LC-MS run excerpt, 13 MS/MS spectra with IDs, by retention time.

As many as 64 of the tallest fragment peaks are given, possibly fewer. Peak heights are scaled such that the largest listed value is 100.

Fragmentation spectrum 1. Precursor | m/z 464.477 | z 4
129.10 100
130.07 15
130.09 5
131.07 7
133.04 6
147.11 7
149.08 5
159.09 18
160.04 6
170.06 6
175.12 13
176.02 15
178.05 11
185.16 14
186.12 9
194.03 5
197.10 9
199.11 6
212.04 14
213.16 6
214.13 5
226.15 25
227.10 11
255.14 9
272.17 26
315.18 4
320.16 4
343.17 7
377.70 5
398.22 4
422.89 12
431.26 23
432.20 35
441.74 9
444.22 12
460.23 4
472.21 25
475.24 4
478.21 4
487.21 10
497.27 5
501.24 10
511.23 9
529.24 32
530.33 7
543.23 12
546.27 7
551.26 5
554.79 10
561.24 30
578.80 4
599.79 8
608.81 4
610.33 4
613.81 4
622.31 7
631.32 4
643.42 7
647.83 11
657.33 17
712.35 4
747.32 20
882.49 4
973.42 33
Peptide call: GREEGKPKPEWEC[Carbamidomethyl]PR [almost certain]
Molecular formula: C79H123N25O25S | Share of listed intensity explained: 60% | Taxon: Mus musculus
Peak labels: {"y3": 432.20, "y7": 973.42, "b5": 529.24, "y4": 561.24, "y2": 272.17, "b4": 472.21, "internal-KP": 226.15, "y5": 747.32, "imm. W": 159.09, "b6": 657.33, "y1": 175.12, "a4": 444.22, "y4-H2O": 543.23, "b11 2+": 647.83, "internal-PE": 227.10, "b10 2+": 554.79, "a5": 501.24, "y7 2+": 487.21, "b2-NH3": 197.10, "y2-NH3": 255.14, "internal-GK": 186.12, "b5-H2O": 511.23, "b8 2+": 441.74, "y9 2+": 599.79, "b3": 343.17, "internal-PE-CO": 199.11, "imm. C(cam)": 133.04, "b2": 214.13, "b7 2+": 377.70, "y8 2+": 551.26, "b8": 882.49, "a3": 315.18, "y7-H2O 2+": 478.21, "b12 3+": 475.24, "b12 2+": 712.35, "b6-H2O 2+": 320.16}

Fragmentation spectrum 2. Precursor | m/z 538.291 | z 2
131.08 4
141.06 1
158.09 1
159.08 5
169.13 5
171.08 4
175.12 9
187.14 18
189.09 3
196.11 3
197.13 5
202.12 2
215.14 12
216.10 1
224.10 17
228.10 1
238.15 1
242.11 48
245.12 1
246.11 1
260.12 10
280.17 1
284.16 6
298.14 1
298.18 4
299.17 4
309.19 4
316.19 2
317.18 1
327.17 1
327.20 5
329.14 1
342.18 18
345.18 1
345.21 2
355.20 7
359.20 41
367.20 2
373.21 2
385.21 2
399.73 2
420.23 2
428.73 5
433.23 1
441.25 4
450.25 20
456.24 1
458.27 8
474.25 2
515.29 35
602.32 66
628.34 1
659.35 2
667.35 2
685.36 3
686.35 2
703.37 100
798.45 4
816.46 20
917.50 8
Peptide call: TSALTQGLER [almost certain]
Molecular formula: C44H78N14O17 | Share of listed intensity explained: 49% | Taxon: Mus musculus
Peak labels: {"y6": 703.37, "b3-H2O": 242.11, "y7": 816.46, "internal-LT-CO": 187.14, "internal-LT": 215.14, "b3": 260.12, "y1": 175.12, "b4-H2O": 355.20, "internal-LT-H2O": 197.13, "internal-SA": 159.08, "b2-H2O": 171.08, "y7-H2O": 798.45, "internal-QGL": 299.17, "internal-SA-CO": 131.08, "y6-H2O": 685.36, "b2": 189.09, "a4": 345.21, "b5": 474.25, "b4": 373.21, "y7-H2O 2+": 399.73, "internal-SA-H2O": 141.06, "y1-NH3": 158.09, "b5-H2O": 456.24}
Probable second peptide in the scan: TSTLASGVPSR, 2+, precursor 538.29. Ions: y3 359.20, y4 458.27, y5 515.29, y6 602.32

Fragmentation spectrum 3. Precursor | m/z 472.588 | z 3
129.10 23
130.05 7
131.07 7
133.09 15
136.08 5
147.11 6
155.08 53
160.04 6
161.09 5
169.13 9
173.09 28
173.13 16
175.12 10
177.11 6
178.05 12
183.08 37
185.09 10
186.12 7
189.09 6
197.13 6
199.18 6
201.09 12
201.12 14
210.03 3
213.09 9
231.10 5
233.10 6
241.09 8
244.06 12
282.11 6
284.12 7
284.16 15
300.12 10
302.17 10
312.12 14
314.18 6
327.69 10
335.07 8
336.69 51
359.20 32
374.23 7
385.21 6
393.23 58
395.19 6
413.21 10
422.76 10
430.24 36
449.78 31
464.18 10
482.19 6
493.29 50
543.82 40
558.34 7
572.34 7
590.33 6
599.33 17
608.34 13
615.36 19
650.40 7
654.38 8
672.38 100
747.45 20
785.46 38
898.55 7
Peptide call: EAETSLLGGKAPSR [almost certain]
Molecular formula: C59H102N18O22 | Share of listed intensity explained: 69% | Taxon: Mus musculus
Peak labels: {"y7": 672.38, "y8 2+": 393.23, "y7 2+": 336.69, "y10 2+": 493.29, "y11 2+": 543.82, "y8": 785.46, "b2-H2O": 183.08, "y4": 430.24, "y3": 359.20, "y9 2+": 449.78, "a2": 173.09, "y6": 615.36, "y12-H2O 2+": 599.33, "internal-SL-CO": 173.13, "internal-TSL-H2O": 284.16, "internal-SL": 201.12, "b3-H2O": 312.12, "y12 2+": 608.34, "b2": 201.09, "y1": 175.12, "internal-PS": 185.09, "y4-NH3": 413.21, "internal-TSL": 302.17, "internal-ET-H2O": 213.09, "internal-GK": 186.12, "y9": 898.55, "y5": 558.34, "internal-TS": 189.09, "internal-GGKA": 314.18, "internal-ET": 231.10, "internal-TS-CO": 161.09}

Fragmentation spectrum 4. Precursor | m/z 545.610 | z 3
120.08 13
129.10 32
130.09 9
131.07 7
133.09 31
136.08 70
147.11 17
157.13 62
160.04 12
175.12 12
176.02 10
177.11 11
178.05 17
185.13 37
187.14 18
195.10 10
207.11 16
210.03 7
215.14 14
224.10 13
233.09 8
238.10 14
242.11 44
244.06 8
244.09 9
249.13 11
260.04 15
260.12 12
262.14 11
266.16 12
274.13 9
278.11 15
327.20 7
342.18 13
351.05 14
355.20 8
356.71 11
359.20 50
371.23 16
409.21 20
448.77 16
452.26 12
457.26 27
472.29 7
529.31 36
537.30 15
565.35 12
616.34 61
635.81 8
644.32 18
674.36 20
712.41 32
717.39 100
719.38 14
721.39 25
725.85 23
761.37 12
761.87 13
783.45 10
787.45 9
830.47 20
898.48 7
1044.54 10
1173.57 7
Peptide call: LAYNEEQIHKFDK [almost certain]
Molecular formula: C74H111N19O23 | Share of listed intensity explained: 33% | Taxon: Mus musculus
Peak labels: {"imm. Y": 136.08, "a2": 157.13, "b2": 185.13, "y1-H2O": 129.10, "y11 2+": 725.85, "y5": 674.36, "y3": 409.21, "y10 2+": 644.32, "y1": 147.11, "y4": 537.30, "imm. F": 120.08, "y12 2+ isotope": 761.87, "y12 2+": 761.37, "y2": 262.14, "y8": 1044.54, "y1-NH3": 130.09, "y6": 787.45, "y10-NH3 2+": 635.81, "y7-NH3": 898.48}

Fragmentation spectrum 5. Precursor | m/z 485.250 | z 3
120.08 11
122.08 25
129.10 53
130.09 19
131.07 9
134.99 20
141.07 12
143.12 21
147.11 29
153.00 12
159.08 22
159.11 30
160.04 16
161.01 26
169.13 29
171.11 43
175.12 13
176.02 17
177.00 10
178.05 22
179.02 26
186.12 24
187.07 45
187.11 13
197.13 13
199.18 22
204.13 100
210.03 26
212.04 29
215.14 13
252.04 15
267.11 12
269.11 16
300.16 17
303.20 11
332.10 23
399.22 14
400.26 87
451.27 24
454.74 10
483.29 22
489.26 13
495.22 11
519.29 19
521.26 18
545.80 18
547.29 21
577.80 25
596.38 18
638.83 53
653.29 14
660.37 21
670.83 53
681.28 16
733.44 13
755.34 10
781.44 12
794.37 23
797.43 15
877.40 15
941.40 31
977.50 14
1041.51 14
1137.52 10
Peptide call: IGELDEHLM[Oxidation]PVGK [almost certain]
Molecular formula: C63H104N16O21S | Share of listed intensity explained: 54% | Taxon: Mus musculus
Peak labels: {"y2": 204.13, "y4": 400.26, "y12 2+": 670.83, "y12-CH4SO 2+": 638.83, "y1-H2O": 129.10, "b2": 171.11, "y1": 147.11, "y10 2+": 577.80, "y2-H2O": 186.12, "b7": 794.37, "y5-CH4SO": 483.29, "a2": 143.12, "y6": 660.37, "y5": 547.29, "y1-NH3": 130.09, "y10-CH4SO 2+": 545.80, "y9 2+": 521.26, "y6-CH4SO": 596.38, "b3": 300.16, "y7": 797.43, "y9-CH4SO": 977.50, "y9": 1041.51, "y7 2+": 399.22, "y7-CH4SO": 733.44, "y2-NH3": 187.11, "y9-CH4SO 2+": 489.26, "internal-LDEH": 495.22, "y3": 303.20, "y8-H2O 2+": 454.74}

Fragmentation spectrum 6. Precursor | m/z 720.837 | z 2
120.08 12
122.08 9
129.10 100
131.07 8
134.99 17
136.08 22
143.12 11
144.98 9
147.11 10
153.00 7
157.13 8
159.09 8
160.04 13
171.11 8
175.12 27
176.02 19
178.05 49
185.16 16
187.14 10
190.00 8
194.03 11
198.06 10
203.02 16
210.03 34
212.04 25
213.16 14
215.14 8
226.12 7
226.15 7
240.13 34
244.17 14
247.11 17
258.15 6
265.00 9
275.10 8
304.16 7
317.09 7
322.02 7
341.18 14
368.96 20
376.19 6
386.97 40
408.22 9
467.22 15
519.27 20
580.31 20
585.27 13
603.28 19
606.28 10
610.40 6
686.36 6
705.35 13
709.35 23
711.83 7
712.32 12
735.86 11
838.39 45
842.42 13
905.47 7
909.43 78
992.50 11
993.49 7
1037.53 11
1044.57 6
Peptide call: [Gln->pyro-Glu]-QYEKAEELYER [almost certain]
Molecular formula: C64H93N15O23 | Share of listed intensity explained: 33% | Taxon: Mus musculus
Peak labels: {"y7": 909.43, "y6": 838.39, "y1": 175.12, "y5": 709.35, "imm. Y": 136.08, "y8 2+": 519.27, "y4": 580.31, "b5": 603.28, "a2": 247.11, "y3": 467.22, "b5-H2O": 585.27, "parent-NH3 2+": 712.32, "y8": 1037.53, "b2": 275.10, "parent-H2O 2+": 711.83, "y2": 304.16}

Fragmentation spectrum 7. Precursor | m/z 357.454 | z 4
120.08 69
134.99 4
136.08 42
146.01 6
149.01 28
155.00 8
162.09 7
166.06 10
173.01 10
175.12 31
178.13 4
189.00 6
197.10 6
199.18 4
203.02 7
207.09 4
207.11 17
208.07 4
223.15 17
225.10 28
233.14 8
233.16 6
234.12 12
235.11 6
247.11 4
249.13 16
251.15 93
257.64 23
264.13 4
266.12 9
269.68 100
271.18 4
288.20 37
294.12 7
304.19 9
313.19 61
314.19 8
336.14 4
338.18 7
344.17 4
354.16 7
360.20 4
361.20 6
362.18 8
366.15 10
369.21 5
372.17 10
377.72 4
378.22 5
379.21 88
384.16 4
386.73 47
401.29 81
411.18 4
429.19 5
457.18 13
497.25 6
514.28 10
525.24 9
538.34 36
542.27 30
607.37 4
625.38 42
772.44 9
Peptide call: LHQYIFSHILR [almost certain]
Molecular formula: C68H103N19O15 | Share of listed intensity explained: 80% | Taxon: Mus musculus
Peak labels: {"y4 2+": 269.68, "b2": 251.15, "b3": 379.21, "y3": 401.29, "imm. F": 120.08, "y5 2+": 313.19, "y6 2+": 386.73, "y5": 625.38, "imm. Y": 136.08, "y2": 288.20, "y4": 538.34, "y1": 175.12, "b4": 542.27, "internal-SH": 225.10, "a2": 223.15, "internal-FS-CO": 207.11, "internal-FSH": 372.17, "a4": 514.28, "y6": 772.44, "y5-H2O 2+": 304.19, "internal-HQ": 266.12, "b4-NH3": 525.24, "b2-H2O": 233.14, "b3-NH3": 362.18, "internal-SHI": 338.18, "internal-FSH-H2O": 354.16, "internal-FS": 235.11, "b3-H2O": 361.20, "internal-SH-CO": 197.10, "internal-HQY": 429.19, "y6-H2O 2+": 377.72, "internal-SH-H2O": 207.09, "y5-H2O": 607.37, "y2-NH3": 271.18}

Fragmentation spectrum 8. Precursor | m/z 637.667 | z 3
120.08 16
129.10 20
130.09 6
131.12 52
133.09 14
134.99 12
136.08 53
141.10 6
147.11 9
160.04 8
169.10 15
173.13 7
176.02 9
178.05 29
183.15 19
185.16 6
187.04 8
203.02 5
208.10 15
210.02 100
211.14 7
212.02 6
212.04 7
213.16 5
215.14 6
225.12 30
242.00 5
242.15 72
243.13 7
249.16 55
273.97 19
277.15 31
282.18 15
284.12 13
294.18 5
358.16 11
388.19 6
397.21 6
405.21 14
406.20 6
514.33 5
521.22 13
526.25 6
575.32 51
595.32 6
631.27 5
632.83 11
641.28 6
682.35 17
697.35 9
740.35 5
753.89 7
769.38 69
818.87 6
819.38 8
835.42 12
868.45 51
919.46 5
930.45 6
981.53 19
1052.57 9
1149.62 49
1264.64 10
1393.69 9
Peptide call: LQYLEDPALVSSYREK [almost certain]
Molecular formula: C86H135N21O28 | Share of listed intensity explained: 65% | Taxon: Mus musculus
Peak labels: {"b2": 242.15, "y6": 769.38, "internal-YL-CO": 249.16, "imm. Y": 136.08, "y7": 868.45, "y10 2+": 575.32, "y10": 1149.62, "internal-YL": 277.15, "b2-NH3": 225.12, "y1-H2O": 129.10, "y8": 981.53, "y5": 682.35, "internal-PAL": 282.18, "internal-PA": 169.10, "b3": 405.21, "internal-YLED": 521.22, "internal-DPA": 284.12, "y14 2+": 835.42, "internal-LED": 358.16, "y11 2+": 632.83, "y11": 1264.64, "y1": 147.11, "y12 2+": 697.35, "y9": 1052.57, "y12": 1393.69, "y13 2+": 753.89, "internal-LE": 243.13, "internal-LE-CO": 215.14, "y4": 595.32, "y1-NH3": 130.09, "internal-DPAL": 397.21, "b3-NH3": 388.19, "internal-PA-CO": 141.10, "b8": 930.45, "internal-LV-CO": 185.16, "internal-LV": 213.16}

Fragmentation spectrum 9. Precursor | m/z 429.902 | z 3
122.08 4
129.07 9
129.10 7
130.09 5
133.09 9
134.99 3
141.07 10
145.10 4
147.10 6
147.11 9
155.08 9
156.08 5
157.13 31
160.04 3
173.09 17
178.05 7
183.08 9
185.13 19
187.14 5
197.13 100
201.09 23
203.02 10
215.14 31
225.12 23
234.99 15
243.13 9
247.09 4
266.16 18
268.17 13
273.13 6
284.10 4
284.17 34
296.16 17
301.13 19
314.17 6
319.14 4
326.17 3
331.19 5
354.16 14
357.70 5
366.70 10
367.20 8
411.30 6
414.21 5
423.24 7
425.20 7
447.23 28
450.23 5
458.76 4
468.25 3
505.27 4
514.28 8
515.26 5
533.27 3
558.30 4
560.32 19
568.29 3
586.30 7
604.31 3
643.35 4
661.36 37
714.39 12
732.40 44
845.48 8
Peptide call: ELEALATLYHK [almost certain]
Molecular formula: C59H94N14O18 | Share of listed intensity explained: 67% | Taxon: Mus musculus
Peak labels: {"y6": 732.40, "y5": 661.36, "y2": 284.17, "internal-AL-CO": 157.13, "a2": 215.14, "y3": 447.23, "internal-EA": 201.09, "b2-H2O": 225.12, "y4": 560.32, "internal-AL": 185.13, "internal-YH": 301.13, "y2-H2O": 266.16, "internal-LEA-H2O": 296.16, "internal-AT": 173.09, "b3-H2O": 354.16, "y6-H2O": 714.39, "y6 2+": 366.70, "internal-AT-H2O": 155.08, "b2": 243.13, "internal-EA-H2O": 183.08, "y1": 147.11, "y7": 845.48, "y9-H2O 2+": 514.28, "y7 2+": 423.24, "b4-H2O": 425.20, "y1-H2O": 129.10, "internal-LEA": 314.17, "internal-YH-CO": 273.13, "y5 2+": 331.19, "internal-TLYH": 515.26, "y6-H2O 2+": 357.70, "y1-NH3": 130.09, "internal-LYH": 414.21, "y8 2+": 458.76, "y5-H2O": 643.35, "internal-AT-CO": 145.10}

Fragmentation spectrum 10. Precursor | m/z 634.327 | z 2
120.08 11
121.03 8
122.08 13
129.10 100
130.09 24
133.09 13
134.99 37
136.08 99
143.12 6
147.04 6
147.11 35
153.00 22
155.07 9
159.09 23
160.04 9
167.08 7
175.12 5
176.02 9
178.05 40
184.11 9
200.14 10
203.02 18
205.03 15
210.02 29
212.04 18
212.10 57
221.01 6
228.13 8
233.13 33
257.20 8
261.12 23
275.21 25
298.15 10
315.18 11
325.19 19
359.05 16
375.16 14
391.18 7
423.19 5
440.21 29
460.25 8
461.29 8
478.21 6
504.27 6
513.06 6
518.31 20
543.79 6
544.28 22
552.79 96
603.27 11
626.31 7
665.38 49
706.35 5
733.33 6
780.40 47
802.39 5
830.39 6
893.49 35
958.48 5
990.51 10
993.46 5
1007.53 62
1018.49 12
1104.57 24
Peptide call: YPNLDFGWKK [almost certain]
Molecular formula: C62H86N14O15 | Share of listed intensity explained: 70% | Taxon: Mus musculus
Peak labels: {"y1-H2O": 129.10, "imm. Y": 136.08, "y9 2+": 552.79, "y8": 1007.53, "internal-PN": 212.10, "y5": 665.38, "y6": 780.40, "y1": 147.11, "y7": 893.49, "a2": 233.13, "internal-PNLD": 440.21, "y2": 275.21, "y9": 1104.57, "y1-NH3": 130.09, "b2": 261.12, "imm. W": 159.09, "y9-NH3 2+": 544.28, "y4": 518.31, "internal-PNL": 325.19, "b3": 375.16, "imm. F": 120.08, "internal-WK": 315.18, "b5": 603.27, "internal-NL-CO": 200.14, "internal-PN-CO": 184.11, "internal-NL": 228.13, "y2-H2O": 257.20, "internal-FGW": 391.18, "y9-H2O 2+": 543.79, "y8 2+": 504.27}

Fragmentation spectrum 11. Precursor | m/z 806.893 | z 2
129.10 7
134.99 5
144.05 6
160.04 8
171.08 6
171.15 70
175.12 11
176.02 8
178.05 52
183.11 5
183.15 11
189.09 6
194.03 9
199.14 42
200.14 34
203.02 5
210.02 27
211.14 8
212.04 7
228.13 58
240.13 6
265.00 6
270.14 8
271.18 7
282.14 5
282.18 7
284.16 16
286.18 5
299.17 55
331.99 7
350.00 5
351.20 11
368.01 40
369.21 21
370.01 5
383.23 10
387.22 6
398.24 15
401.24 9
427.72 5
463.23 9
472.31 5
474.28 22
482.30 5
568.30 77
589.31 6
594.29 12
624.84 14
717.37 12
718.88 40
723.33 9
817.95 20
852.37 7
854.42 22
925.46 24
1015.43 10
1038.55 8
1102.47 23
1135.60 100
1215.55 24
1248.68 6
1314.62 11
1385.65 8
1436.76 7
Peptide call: NLAVLSYEEGNFEK [almost certain]
Molecular formula: C72H109N17O25 | Share of listed intensity explained: 26% | Taxon: Mus musculus
Peak labels: {"b2": 228.13, "b3": 299.17, "a2": 200.14, "y10": 1215.55, "y9": 1102.47, "b4": 398.24, "y5": 594.29, "y11": 1314.62, "y8": 1015.43, "y6": 723.33, "y12": 1385.65, "a3": 271.18, "y7": 852.37, "y1-H2O": 129.10, "b3-NH3": 282.14}

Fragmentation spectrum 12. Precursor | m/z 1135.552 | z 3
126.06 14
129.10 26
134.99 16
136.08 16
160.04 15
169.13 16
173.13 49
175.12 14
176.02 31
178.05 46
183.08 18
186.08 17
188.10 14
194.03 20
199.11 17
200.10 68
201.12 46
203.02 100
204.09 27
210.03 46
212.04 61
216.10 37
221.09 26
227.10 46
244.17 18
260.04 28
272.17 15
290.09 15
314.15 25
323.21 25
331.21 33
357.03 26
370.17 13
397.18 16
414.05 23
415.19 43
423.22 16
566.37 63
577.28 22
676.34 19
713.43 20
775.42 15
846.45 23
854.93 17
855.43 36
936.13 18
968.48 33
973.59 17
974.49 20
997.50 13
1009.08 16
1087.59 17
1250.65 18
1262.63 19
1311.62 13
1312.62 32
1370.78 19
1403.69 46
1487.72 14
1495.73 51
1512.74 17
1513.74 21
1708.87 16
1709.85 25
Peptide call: AQNTPSPGQAQADSSSLEQEKYLQAVVSSMPR [highly likely]
Molecular formula: C142H230N42O53S | Share of listed intensity explained: 27% | Taxon: Mus musculus
Peak labels: {"b2": 200.10, "y28 2+": 1495.73, "y26 2+": 1403.69, "b4": 415.19, "b3": 314.15, "y8": 846.45, "y5": 577.28, "y23 2+": 1262.63, "y6": 676.34, "y11": 1250.65, "b2-NH3": 183.08, "y10": 1087.59, "b4-H2O": 397.18, "imm. Y": 136.08, "y7": 775.42, "y2": 272.17, "y1": 175.12, "internal-SPGQ": 370.17}

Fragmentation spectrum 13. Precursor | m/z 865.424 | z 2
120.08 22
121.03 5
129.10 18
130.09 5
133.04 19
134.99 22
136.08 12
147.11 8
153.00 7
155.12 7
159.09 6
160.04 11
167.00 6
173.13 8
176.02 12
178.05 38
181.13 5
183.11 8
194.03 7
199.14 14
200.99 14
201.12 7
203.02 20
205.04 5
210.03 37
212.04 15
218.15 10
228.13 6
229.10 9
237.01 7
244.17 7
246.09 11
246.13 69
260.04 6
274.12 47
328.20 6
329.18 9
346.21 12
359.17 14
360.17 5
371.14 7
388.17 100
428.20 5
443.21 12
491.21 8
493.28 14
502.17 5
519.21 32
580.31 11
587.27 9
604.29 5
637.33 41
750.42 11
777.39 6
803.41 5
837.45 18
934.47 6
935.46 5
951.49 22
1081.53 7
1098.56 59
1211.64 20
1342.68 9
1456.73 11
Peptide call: C[Carbamidomethyl]LNMIFNSIGSFQAK [almost certain]
Molecular formula: C76H120N20O22S2 | Share of listed intensity explained: 65% | Taxon: Mus musculus
Peak labels: {"b3": 388.17, "a2": 246.13, "y10": 1098.56, "b2": 274.12, "y6": 637.33, "b4": 519.21, "imm. F": 120.08, "y9": 951.49, "y11": 1211.64, "a1": 133.04, "y1-H2O": 129.10, "y8": 837.45, "y4": 493.28, "internal-LNM": 359.17, "y3": 346.21, "y7": 750.42, "internal-NM": 246.09, "y13": 1456.73, "y5": 580.31, "y2": 218.15, "y12": 1342.68, "y3-NH3": 329.18, "a4": 491.21, "y1": 147.11, "b3-NH3": 371.14, "y2-NH3": 201.12, "y10-NH3": 1081.53, "y3-H2O": 328.20, "y9-NH3": 934.47, "internal-LN": 228.13, "y1-NH3": 130.09, "a3": 360.17}

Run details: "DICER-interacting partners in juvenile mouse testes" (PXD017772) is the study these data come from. The sample derives from Mus musculus. Experimental condition: material: testis lysate; time: 17-18 days postpartum; treatment: anti-DICER immunoprecipitation; extract: immunoprecipitate, on-bead trypsin digest. The digest was prepared with trypsin. Recorded with HCD fragmentation (instrument: Q Exactive HF-X).